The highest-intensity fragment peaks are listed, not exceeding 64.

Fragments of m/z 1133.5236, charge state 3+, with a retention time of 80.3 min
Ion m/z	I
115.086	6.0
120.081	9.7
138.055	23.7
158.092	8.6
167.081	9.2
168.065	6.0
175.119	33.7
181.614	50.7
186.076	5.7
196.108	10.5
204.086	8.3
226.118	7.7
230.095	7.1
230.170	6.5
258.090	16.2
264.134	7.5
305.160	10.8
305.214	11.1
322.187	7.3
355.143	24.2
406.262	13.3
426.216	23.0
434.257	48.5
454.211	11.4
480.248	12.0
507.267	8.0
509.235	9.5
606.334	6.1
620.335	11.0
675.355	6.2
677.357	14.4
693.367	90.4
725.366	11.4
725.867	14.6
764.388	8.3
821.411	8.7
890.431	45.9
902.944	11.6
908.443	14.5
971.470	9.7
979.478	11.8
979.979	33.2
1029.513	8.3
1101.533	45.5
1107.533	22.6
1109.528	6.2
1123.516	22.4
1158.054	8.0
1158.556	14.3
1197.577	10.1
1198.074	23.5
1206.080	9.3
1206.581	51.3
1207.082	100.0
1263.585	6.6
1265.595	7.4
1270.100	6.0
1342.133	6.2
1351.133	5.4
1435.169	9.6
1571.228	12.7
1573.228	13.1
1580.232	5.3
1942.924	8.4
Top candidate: (+304.21)-EWGSGS(+79.97)PPC(+57.02)VPGPQEGLRPMSDSVGGAFR
Assignment confidence: 0.99
Alternative assignments: -
Modified residues: a TMTpro tag on the N-terminus, phosphorylation on S6 and carbamidomethylation on C9
Calculated monoisotopic mass: 3397.5546 Da
Error: -1.6 ppm
Bonds covered: 14 of 28
Order not fixed by the main ion series: P7-V10, P11-E15, G16-R18, P19-D22, G25-A27
Fragment annotation: 175.119 [y1], 322.187 [y2], 507.267 [y5], 606.334 [y6], 693.367 [y7], 1123.516 [y11], 725.366 [y14²⁺], 979.478 [y19²⁺], 1206.080 [y23²⁺], 434.257 [b1], 620.335 [b2], 677.357 [b3], 764.388 [b4], 821.411 [b5], 158.092 [y1-NH3], 305.160 [y2-NH3], 675.355 [y7-H2O], 1197.577 [y23-NH3²⁺], 890.431 [b6-H3PO4], 406.262 [a1], 355.143 [int PPC(+57.02)], 454.211 [int PPC(+57.02)V], 509.235 [int PGPQE], 120.081 [imm(F)], 305.214 [tag ion], 725.867 [y14²⁺ 13C], 1198.074 [y23-NH3²⁺ 13C]

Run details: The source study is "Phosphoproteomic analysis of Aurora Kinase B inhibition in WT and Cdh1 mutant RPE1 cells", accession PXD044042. Species: Homo sapiens. Conditions of this sample: strain: RPE1; material: cells; tmt mix: wild type and Cdh1 mutant, barasertib and untreated. Enzyme used for proteolysis: trypsin. Instrument and fragmentation method: Orbitrap Eclipse, HCD.